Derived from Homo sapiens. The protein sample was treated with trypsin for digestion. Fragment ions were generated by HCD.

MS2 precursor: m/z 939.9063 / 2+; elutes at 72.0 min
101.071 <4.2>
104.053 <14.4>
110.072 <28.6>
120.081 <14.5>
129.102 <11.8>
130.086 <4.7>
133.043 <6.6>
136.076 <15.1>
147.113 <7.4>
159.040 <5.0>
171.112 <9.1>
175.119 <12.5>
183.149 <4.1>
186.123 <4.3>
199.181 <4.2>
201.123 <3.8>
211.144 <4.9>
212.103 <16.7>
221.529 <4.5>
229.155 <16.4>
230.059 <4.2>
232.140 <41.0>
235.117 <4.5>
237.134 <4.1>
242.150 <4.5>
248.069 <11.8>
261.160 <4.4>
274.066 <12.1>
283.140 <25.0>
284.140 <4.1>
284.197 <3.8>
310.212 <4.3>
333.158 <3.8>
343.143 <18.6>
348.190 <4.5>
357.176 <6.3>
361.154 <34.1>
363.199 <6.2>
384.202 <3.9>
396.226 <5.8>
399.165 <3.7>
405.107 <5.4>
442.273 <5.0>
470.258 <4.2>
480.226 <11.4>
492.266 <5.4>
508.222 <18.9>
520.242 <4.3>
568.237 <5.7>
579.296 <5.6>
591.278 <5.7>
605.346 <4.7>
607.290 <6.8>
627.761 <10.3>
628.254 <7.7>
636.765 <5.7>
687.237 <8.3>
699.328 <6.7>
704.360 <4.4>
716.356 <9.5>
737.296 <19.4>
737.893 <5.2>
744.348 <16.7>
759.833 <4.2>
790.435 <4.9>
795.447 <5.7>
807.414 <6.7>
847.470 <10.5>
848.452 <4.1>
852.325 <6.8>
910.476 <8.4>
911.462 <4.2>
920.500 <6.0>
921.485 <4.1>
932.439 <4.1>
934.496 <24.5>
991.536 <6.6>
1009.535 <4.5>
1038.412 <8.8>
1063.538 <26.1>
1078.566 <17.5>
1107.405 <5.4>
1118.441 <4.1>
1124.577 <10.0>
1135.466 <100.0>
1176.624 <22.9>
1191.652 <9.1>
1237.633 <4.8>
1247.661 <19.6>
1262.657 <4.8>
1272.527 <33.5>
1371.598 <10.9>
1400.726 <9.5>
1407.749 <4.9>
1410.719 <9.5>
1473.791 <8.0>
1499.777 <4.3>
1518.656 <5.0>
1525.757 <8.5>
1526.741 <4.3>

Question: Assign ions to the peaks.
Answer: 175.119 y1, 232.140 y2, 852.325 y7, 1038.412 y8, 1135.466 y9, 568.237 y9++, 1272.527 y10, 636.765 y10++, 1371.598 y11, 1518.656 y12, 759.833 y12++, 248.069 b2, 361.154 b3, 508.222 b4, 607.290 b5, 744.348 b6, 1118.441 y9-NH3, 627.761 y10-H2O++, 628.254 y10-NH3++, 230.059 b2-H2O, 343.143 b3-H2O, 133.043 a1, 333.158 a3, 480.226 a4, 579.296 a5, 716.356 a6, 201.123 SL internal, 235.117 HP internal, 237.134 VH internal, 261.160 LF internal, 284.140 PW internal, 348.190 SLF internal, 384.202 FVH internal, 399.165 PWD internal, 101.071 imm Q, 104.053 imm M, 110.072 imm H, 120.081 imm F

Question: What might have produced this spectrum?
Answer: C(+57.02)SLFVHPWDMQMDGR
Certainty: 0.99